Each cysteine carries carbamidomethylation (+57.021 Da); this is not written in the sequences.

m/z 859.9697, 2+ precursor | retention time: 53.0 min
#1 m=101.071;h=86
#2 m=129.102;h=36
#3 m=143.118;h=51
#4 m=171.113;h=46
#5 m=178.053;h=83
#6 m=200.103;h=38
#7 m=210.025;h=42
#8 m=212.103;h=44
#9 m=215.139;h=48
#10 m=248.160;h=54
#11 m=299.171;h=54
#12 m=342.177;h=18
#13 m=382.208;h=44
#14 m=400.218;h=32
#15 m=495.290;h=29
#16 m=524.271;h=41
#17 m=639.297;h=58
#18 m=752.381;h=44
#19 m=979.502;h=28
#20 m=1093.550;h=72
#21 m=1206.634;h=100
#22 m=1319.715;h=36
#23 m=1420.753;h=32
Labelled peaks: 101.071: imm. Q, 129.102: y1-H2O, 143.118: a2, 171.113: b2, 200.103: internal AQ, 215.139: internal TL, 248.160: y2, 299.171: b3, 342.177: internal LNN, 382.208: b4-H2O, 400.218: b4, 495.290: b5-H2O, 524.271: y4, 639.297: y5, 752.381: y6, 979.502: y8, 1093.550: y9, 1206.634: y10, 1319.715: y11, 1420.753: y12
Putative peptide: VAQTLLNNILDEFTK (very high, 99%)
Mods: none
Formula: C77H127N19O25
Mass error: -0.1 ppm
Precursor neutral mass: 1717.925 Da
Order not fixed by the main ion series: V1-A2, N8-I9, E12-F13, T14-K15

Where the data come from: Derived from Macrostomum lignano. The sample: strain: DV1; material: adhesive footprints. Enzyme: trypsin. Acquired on Q Exactive with HCD.